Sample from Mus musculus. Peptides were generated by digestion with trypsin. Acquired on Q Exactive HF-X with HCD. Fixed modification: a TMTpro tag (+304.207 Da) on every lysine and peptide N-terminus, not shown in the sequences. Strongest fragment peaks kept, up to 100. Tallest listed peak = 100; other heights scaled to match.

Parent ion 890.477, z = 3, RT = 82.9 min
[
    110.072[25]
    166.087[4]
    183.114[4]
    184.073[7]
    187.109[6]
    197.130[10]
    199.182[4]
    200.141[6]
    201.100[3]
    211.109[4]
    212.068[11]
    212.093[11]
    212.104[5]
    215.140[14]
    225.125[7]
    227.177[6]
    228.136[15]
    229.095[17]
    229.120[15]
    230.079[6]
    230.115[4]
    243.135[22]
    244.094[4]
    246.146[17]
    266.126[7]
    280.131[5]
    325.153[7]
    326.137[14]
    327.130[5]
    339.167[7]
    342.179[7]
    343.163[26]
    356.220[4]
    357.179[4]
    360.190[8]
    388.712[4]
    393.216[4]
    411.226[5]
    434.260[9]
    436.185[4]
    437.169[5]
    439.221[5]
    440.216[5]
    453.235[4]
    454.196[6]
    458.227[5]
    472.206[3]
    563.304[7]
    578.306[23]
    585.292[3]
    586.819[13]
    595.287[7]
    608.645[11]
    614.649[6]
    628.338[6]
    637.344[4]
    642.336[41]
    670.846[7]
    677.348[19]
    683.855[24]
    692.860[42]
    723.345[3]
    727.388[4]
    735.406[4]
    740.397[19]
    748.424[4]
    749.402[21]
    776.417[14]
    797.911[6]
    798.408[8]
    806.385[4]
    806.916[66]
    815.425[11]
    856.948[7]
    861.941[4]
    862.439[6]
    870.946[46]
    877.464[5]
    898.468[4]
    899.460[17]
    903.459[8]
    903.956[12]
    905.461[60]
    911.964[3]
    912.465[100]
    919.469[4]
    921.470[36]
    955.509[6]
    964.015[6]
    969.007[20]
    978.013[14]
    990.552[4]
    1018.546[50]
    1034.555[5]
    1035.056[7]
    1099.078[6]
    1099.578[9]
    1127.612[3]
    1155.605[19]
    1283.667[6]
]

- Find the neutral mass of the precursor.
  Neutral mass: 2668.409 Da; formula: (m/z − 1.00728) × 3.

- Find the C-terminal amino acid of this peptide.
  Leucine or isoleucine (L/I).

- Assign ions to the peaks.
  110.07: immonium H, 197.13: int(TL-H2O), 199.18: int(LL-CO), 201.10: int(NN-CO), 212.10: int(QT-H2O), 215.14: int(TL), 225.13: int(EI-H2O), 227.18: int(LL), 228.14: y2-H2O, 229.10: int(NN), 229.12: y2-NH3, 230.12: int(QT), 243.14: int(EI), 244.09: int(EN), 246.15: y2, 266.13: int(HQ), 342.18: y3-H2O, 343.16: y3-NH3, 356.22: int(LLE), 357.18: int(LDQ), 360.19: y3, 434.26: b1, 458.23: int(QTLD), 472.21: int(ENVE), 563.30: b2, 578.31: b7++, 585.29: y5-NH3, 642.34: b8++, 677.35: b3, 683.86: b9-H2O++, 692.86: b9++, 740.40: b10-H2O++, 748.42: a4, 749.40: b10++, 776.42: b4, 797.91: b11-H2O++, 798.41: b11-NH3++, 806.92: b11++, 861.94: b12-H2O++, 862.44: b12-NH3++, 870.95: b12++, 877.46: a5, 905.46: b5, 912.47: b13-H2O++, 921.47: b13++, 969.01: b14-H2O++, 978.01: b14++, 990.55: a6, 1018.55: b6, 1034.56: b15++, 1035.06: b15++ M+1, 1099.08: b16++, 1099.58: b16++ M+1, 1127.61: a7, 1155.61: b7, 1283.67: b8

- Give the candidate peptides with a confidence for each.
  1) EENVEIHQTLDQTLLELNNL (confidence 99%)

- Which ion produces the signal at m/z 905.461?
  The ion observed at m/z 905.461 is b5. It represents the first 5 residues (EENVE), charge 1+.

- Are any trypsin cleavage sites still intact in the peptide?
  None present.

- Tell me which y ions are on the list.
  y2 and y3.